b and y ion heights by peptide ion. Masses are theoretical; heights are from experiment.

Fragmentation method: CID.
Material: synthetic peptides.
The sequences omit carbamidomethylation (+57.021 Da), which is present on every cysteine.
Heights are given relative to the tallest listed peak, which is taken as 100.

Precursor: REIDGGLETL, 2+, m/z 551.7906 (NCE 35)
233.150 26 y2
286.145 1 b5(2+)
286.151 1 b2
314.656 1 b6(2+)
362.192 6 y3
371.198 3 b7(2+)
399.235 5 b3
435.719 11 b8(2+)
475.276 1 y4
486.243 100 b9(2+)
514.262 6 b4
532.298 1 y5
571.283 3 b5
589.319 3 y6
628.305 5 b6
704.346 3 y7
741.389 24 b7
817.430 1 y8
870.432 63 b8
946.473 1 y9
971.479 14 b9

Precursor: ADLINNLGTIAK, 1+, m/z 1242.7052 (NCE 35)
413.239 2 b4
432.282 5 y4
489.303 20 y5
527.282 2 b5
602.387 10 y6
641.325 6 b6
716.430 10 y7
754.409 18 b7
811.431 3 b8
830.473 23 y8
912.479 10 b9
943.557 8 y9
1025.563 9 b10
1056.641 100 y10
1096.600 7 b11
1171.668 1 y11

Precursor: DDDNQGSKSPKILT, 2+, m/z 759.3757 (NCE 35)
231.061 2 b2
233.150 1 y2
346.088 3 b3
346.234 3 y3
430.673 1 b8(2+)
460.131 5 b4
474.189 2 b9(2+)
474.329 2 y4
522.715 2 b10(2+)
529.814 2 y10(2+)
571.381 27 y5
586.763 35 b11(2+)
586.835 35 y11(2+)
588.190 17 b5
643.305 99 b12(2+)
644.349 39 y12(2+)
645.211 5 b6
658.413 13 y6
699.847 100 b13(2+)
701.862 30 y13(2+)
732.243 7 b7
786.508 4 y7
860.338 8 b8
873.540 3 y8
930.562 20 y9
947.370 28 b9
1044.423 2 b10
1058.620 2 y10
1172.518 17 b11
1172.663 17 y11
1285.602 3 b12
1287.690 1 y12
1398.686 1 b13

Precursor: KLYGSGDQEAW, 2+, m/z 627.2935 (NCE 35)
205.097 31 y1
242.186 5 b2
275.155 1 b5(2+)
276.134 13 y2
361.179 1 b7(2+)
405.177 13 y3
405.250 13 b3
425.209 3 b8(2+)
462.271 5 b4
489.730 5 b9(2+)
525.249 38 b10(2+)
533.235 9 y4
549.303 10 b5
606.325 15 b6
648.262 1 y5
705.284 5 y6
721.352 5 b7
792.316 5 y7
849.337 22 y8
849.410 22 b8
978.453 25 b9
1012.401 9 y9
1049.490 100 b10
1125.485 1 y10

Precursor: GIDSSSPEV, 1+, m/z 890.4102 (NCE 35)
286.140 1 b3
344.182 100 y3
373.172 7 b4
431.214 32 y4
460.204 2 b5
518.246 6 y5
547.236 64 b6
605.278 7 y6
644.289 4 b7
720.305 18 y7
773.331 36 b8
833.389 1 y8